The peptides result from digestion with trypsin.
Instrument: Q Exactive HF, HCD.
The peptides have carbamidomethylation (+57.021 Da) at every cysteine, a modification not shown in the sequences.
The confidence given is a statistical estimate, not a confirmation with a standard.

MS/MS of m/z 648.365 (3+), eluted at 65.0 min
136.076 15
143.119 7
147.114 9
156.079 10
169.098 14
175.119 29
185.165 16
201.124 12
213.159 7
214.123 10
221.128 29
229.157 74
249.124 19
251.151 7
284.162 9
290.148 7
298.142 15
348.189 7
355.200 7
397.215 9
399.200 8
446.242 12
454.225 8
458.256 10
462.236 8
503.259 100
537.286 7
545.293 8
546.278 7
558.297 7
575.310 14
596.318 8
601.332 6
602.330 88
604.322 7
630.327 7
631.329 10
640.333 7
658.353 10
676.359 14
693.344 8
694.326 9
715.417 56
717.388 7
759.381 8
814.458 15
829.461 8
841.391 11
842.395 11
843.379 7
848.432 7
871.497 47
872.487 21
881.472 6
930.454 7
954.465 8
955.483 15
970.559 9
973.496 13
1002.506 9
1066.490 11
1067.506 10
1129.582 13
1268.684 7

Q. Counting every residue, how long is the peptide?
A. Number of residues: 18.

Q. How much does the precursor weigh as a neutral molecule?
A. 1942.073 Da; that is (m/z − 1.00728) times 3.

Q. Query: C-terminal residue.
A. That is arginine (R).

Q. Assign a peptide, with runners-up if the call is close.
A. TFVNITPAEVGVLVGK[Formyl]DR, 0.90

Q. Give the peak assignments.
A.
- y1, 175.119
- y2, 290.148
- y3, 446.242
- y4, 503.259
- y5, 602.330
- y6, 715.417
- y8, 871.497
- y9, 970.559
- b2, 249.124
- b3, 348.189
- b4, 462.236
- b5, 575.310
- b6, 676.359
- b9, 973.496
- b11, 1129.582
- b5-NH3, 558.297
- b6-H2O, 658.353
- b9-H2O, 955.483
- a2, 221.128
- internal-PA, 169.098
- internal-VL-CO, 185.165
- internal-VL, 213.159
- internal-PAE, 298.142

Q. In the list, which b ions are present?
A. b2, b3, b4, b5, b6, b9 and b11.

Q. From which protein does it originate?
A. Profilin-1 (PFN1, P07737), residues 39 to 56.